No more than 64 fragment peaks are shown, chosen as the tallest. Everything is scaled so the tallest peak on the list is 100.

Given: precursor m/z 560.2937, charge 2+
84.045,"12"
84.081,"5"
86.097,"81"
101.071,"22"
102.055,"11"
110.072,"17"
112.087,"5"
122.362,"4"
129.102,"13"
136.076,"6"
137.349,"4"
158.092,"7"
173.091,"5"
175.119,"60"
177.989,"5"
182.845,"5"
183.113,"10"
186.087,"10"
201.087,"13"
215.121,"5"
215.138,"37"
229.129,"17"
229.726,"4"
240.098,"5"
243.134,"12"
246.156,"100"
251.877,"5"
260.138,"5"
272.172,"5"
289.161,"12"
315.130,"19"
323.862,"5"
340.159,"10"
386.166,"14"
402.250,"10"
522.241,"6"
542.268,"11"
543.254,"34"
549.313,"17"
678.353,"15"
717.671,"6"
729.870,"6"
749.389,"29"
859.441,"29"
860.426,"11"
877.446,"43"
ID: LEQAEFLNR - 0.99
PTMs: none
Matched intensity: 56%
Bonds covered: 7 of 8
Peak annotations: 84.045 -> imm E-H2O, 86.097 -> imm L/I, 101.071 -> imm Q, 102.055 -> imm E, 112.087 -> imm R-NH3, 158.092 -> y1-NH3, 173.091 -> int AE-CO, 175.119 -> y1, 201.087 -> int AE, 215.138 -> a2, 243.134 -> b2, 289.161 -> y2, 402.250 -> y3, 549.313 -> y4, 678.353 -> y5, 749.389 -> y6, 859.441 -> y7-H2O, 860.426 -> y7-NH3, 877.446 -> y7

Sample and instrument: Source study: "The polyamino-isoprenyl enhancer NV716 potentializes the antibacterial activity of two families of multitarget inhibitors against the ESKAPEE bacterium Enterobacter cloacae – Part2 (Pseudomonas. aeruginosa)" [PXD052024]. Sample: Pseudomonas aeruginosa BWHPSA046. Lysate (1 mg/mL) incubated with CyC32yne 200 µM or DMSO overnight; click reaction with desthiobiotin-PEG3-azide; acetone precipitation; streptavidin enrichment; in-gel trypsin digestion; nanoLC-MS/MS on Q Exactive Plus (HCD). Sample conditions: strain: PAO1; material: total cell lysate; extract: streptavidin enrichment of desthiobiotin-clicked proteins. enzyme=trypsin. The peptides were measured on Q Exactive Plus. Fragments with a clear isotope pattern were recalculated as singly charged ions.